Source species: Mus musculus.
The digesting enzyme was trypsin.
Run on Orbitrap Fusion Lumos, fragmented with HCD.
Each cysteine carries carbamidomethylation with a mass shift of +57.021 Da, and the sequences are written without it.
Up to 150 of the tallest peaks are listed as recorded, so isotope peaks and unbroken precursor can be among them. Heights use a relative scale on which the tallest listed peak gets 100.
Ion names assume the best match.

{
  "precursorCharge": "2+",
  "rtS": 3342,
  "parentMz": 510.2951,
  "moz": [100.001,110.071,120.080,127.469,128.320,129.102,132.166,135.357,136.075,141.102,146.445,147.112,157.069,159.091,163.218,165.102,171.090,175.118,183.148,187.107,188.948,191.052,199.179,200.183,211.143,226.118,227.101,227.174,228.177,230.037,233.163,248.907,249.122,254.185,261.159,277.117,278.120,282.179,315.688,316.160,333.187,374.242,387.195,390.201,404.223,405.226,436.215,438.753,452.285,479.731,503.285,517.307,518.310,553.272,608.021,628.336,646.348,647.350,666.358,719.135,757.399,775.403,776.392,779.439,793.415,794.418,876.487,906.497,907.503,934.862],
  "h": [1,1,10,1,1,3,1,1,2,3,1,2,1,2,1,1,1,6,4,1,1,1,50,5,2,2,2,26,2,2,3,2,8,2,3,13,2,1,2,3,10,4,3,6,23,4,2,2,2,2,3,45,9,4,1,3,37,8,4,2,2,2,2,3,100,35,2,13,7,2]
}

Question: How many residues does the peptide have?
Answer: 9 residues long.

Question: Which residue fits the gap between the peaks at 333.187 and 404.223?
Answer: They sit 71.036 apart, and that matches alanine (A) (residue mass 71.037).

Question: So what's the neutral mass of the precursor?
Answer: Applying (m/z − 1.00728) × 2 yields 1018.576 Da.

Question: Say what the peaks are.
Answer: 175.118: y1 +R; 333.187: y3 +SA; 404.223: y4 +A; 517.307: y5 +I; 646.348: y6 +E; 793.415: y7 +F; 906.497: y8 +L; 227.174: b2 +LL; 374.242: b3 +F; 503.285: b4 +E; 316.160: y3-NH3; 387.195: y4-NH3; 628.336: y6-H2O; 775.403: y7-H2O; 776.392: y7-NH3; 199.179: a2; 233.163: int LF-CO; 249.122: int FE-CO; 261.159: int LF; 277.117: int FE; 390.201: int LFE; 120.080: immonium F; 200.183: a2 isotope; 228.177: b2 isotope; 278.120: int FE isotope; 405.226: y4 isotope; 518.310: y5 isotope; 647.350: y6 isotope; 794.418: y7 isotope; 907.503: y8 isotope

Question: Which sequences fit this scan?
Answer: LLFEIASAR (very strong, 99%)

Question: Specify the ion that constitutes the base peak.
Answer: The annotation at m/z 793.415 is y7, which stands for the last 7 residues (FEIASAR), charge 1+.

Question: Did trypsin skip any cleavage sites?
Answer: No missed sites.

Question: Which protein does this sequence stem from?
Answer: Sorting nexin-20 (Snx20, Q9D2Y5), residues 73 to 81.